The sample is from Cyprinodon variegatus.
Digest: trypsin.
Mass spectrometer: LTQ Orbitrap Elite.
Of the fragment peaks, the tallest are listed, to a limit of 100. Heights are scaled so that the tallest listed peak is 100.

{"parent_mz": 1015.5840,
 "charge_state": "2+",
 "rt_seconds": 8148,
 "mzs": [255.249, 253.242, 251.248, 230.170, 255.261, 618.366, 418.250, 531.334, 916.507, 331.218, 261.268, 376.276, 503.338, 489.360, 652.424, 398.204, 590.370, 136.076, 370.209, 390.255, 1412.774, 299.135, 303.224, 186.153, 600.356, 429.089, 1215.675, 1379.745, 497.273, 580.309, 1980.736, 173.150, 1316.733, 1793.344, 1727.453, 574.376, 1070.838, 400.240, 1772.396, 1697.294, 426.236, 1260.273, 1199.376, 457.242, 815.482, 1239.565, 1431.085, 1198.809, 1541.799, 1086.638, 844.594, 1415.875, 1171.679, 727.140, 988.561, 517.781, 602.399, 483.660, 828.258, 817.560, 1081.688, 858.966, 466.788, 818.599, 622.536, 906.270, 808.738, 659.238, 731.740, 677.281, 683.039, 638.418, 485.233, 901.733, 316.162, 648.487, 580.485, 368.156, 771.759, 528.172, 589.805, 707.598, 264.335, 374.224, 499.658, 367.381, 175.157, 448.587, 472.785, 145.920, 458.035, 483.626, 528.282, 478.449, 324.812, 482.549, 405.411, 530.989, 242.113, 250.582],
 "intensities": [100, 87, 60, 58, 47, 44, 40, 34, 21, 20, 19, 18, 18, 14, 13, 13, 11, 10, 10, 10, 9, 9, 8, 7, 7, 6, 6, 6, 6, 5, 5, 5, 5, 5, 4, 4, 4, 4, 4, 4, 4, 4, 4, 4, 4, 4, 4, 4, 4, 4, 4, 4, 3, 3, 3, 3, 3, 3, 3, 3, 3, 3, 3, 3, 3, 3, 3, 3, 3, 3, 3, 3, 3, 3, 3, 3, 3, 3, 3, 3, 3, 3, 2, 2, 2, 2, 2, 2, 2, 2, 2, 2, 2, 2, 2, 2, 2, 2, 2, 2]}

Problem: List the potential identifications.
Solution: (tmt)-TSLSPGSGVVTYYLK(tmt) - 99%

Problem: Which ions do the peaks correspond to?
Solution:
immonium Y 136.076
intact tag 230.170
internal SPG 242.113
internal PGSG 299.135
a1 303.224
b1 331.218
y1 376.276
a2 390.255
internal PGSGV 398.204
b2-H2O 400.240
b2 418.250
y2 489.360
internal PGSGVV 497.273
a3 503.338
b3 531.334
a4 590.370
b4-H2O 600.356
b4 618.366
y3 652.424
y4 815.482
y8 1171.679
b11 1215.675
b13 1541.799

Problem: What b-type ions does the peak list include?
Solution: b1, b2, b3, b4, b11 and b13.

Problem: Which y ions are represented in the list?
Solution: y1, y2, y3, y4 and y8.

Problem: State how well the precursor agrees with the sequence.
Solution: Error +1.6 ppm vs. calculated m/z 1015.5823.